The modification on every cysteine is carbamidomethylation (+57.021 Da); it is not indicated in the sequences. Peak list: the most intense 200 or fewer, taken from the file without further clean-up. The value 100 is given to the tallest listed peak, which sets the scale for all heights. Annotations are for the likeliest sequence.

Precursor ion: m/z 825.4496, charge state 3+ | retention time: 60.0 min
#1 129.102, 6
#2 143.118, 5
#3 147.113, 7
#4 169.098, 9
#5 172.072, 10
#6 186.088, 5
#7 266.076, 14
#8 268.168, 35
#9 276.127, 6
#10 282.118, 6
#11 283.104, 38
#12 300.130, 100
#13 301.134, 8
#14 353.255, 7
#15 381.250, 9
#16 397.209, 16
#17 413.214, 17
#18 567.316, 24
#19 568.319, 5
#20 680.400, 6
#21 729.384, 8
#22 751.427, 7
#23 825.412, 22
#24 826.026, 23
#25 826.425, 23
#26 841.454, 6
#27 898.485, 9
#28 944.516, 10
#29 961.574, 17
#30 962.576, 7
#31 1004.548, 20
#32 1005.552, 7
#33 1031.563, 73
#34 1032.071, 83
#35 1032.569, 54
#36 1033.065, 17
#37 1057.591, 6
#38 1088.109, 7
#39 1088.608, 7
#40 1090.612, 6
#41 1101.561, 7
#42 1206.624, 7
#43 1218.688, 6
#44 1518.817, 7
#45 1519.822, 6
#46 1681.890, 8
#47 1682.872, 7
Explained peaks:
- y1 +K, 147.113
- y3 +SY, 397.209
- y5 +AV, 567.316
- y6 +I, 680.400
- y7 +A, 751.427
- y9 +PL, 961.574
- y10 +E, 1090.612
- y11 +Q, 1218.688
- y14 +GDK, 1518.817
- y15 +Y, 1681.890
- y15^2+, 841.454
- y19^2+, 1031.563
- y20^2+ +I, 1088.109
- b2 +NG, 172.072
- b3 +Q, 300.130
- b4 +I, 413.214
- y1-H2O, 129.102
- b3-H2O, 282.118
- b3-NH3, 283.104
- PA internal, 169.098
- GQ internal, 186.088
- PAV internal, 268.168
- IPAV internal, 381.250
- b3 isotope, 301.134
- y5 isotope, 568.319
- y9 isotope, 962.576
- y19^2+ isotope, 1032.071
- y19^2+ 2nd isotope, 1032.569
- y19^2+ 3rd isotope, 1033.065
- y20^2+ isotope, 1088.608
- y14 isotope, 1519.822
Candidates: {"NGQIPAVIYGDKQEPLAIAVSYK": "almost certain, 99%"}
Backbone bonds with an ion: 13 of 22
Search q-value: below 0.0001
Measured neutral mass: 2473.327 Da

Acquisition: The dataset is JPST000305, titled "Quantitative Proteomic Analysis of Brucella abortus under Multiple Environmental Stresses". The sample is from Brucella abortus. Recorded for this sample: strain: 104-M; material: cells. The digest was prepared with trypsin. Spectra from Q Exactive.